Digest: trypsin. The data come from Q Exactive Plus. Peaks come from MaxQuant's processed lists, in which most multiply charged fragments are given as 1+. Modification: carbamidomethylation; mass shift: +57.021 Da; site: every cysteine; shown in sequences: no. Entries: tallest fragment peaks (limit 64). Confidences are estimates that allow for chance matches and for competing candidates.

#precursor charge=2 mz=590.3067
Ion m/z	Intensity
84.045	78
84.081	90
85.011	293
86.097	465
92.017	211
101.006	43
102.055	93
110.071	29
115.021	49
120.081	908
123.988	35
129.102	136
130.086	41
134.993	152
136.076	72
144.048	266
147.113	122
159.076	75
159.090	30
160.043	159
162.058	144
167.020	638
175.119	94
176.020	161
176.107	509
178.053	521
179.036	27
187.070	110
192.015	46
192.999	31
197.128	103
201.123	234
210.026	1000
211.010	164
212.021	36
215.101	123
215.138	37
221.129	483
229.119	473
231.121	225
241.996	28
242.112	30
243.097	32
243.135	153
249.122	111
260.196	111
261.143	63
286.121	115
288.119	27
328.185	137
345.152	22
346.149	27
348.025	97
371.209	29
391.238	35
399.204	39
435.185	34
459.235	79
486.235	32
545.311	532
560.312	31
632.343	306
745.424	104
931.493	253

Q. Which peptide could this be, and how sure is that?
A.
1. FTGEISPGMIK	0.99

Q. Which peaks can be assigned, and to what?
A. [(84.045, "imm(E-H2O)"), (84.081, "imm(K-NH3)"), (86.097, "imm(L/I)"), (102.055, "imm(E)"), (120.081, "imm(F)"), (129.102, "y1-H2O"), (130.086, "y1-NH3"), (147.113, "y1"), (221.129, "a2"), (242.112, "int(SPG)"), (249.122, "b2"), (260.196, "y2"), (286.121, "int(PGM)"), (288.119, "int(TGE)"), (391.238, "y3"), (399.204, "int(PGMI)"), (435.185, "b4"), (545.311, "y5"), (632.343, "y6"), (745.424, "y7"), (931.493, "y9")]

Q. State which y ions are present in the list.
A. y1, y2, y3, y5, y6, y7 and y9.

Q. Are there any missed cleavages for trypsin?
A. Missed sites: 0.

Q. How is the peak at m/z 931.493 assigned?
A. Identity of m/z 931.493: y9 - the last 9 residues (GEISPGMIK), charge 1+.